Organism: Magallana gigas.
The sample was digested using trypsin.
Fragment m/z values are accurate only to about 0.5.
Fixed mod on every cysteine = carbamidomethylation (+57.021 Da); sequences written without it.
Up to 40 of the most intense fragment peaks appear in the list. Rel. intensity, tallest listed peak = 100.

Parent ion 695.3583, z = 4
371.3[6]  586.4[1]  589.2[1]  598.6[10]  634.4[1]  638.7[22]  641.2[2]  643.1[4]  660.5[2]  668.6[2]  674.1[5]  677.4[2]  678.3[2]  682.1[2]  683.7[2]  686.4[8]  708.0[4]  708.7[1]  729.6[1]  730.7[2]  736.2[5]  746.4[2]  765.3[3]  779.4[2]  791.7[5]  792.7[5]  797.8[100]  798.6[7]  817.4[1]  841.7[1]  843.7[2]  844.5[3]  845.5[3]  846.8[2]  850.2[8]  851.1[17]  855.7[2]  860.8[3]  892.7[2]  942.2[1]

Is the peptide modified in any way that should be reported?
No reportable modification.

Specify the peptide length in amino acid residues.
The peptide has 26 residues.

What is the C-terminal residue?
Lysine, i.e. K.

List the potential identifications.
1. EVCPGDSIHSLLSVLDVLTGHAAPYK 0.99

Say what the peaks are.
b3-H2O 371.3, b11++ 598.6, y12++ 643.1, y6 686.4, y14++ 736.2, y23+++ 797.8, y8 844.5, y24+++ 851.1